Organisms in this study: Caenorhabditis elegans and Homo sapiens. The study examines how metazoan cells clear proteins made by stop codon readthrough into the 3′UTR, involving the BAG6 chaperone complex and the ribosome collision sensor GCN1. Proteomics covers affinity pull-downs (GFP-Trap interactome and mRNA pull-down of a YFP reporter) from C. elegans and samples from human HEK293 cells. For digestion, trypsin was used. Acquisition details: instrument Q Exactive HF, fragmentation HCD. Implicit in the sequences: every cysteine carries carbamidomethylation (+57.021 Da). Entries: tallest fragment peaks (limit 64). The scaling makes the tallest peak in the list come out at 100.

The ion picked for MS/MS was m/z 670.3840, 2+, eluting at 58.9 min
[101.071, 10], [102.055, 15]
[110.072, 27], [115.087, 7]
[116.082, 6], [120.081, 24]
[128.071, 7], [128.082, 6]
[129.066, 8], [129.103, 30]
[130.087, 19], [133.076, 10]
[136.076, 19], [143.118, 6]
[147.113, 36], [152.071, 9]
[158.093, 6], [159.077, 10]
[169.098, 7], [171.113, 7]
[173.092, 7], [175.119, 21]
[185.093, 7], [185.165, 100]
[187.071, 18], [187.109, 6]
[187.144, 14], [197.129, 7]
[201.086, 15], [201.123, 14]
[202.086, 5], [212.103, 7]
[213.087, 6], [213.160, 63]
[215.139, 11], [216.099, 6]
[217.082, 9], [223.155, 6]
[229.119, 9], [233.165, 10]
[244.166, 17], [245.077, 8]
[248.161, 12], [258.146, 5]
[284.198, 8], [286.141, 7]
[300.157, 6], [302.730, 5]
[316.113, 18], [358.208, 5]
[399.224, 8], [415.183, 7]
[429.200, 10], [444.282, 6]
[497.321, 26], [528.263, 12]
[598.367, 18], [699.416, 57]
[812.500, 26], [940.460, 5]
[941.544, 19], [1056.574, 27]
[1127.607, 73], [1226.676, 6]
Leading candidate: IVADEITTPRPK
Chance of being right: 99%
Formula: C59H102N16O19
Error: +2.0 ppm
Explained intensity: 70%
Bonds covered: 10 of 11
Protein match: DNA replication licensing factor mcm-5 (mcm-5, Q21902)
Location: 105-116
Species: Caenorhabditis elegans
Neutral mass: 1338.753 Da
Residues the ladder does not order: P9-R10
Peak identities: Imm-E at 102.055; y1-H2O+ at 129.103; y1-NH3+ at 130.087; int. VA-CO at 143.118; y1+ at 147.113; int. AD-CO at 159.077; int. VA at 171.113; a2+ at 185.165; int. AD at 187.071; int. IT-CO at 187.144; int. IT-H2O at 197.129; b2+ at 213.160; int. IT at 215.139; int. DE-CO at 217.082; y2+ at 244.166; int. DE at 245.077; b3+ at 284.198; int. VAD at 286.141; int. TTP at 300.157; int. ADE at 316.113; b4+ at 399.224; int. VADE at 415.183; int. ADEI at 429.200; y4+ at 497.321; b5+ at 528.263; y5+ at 598.367; y6+ at 699.416; y7+ at 812.500; y8+ at 941.544; y9+ at 1056.574; y10+ at 1127.607; y11+ at 1226.676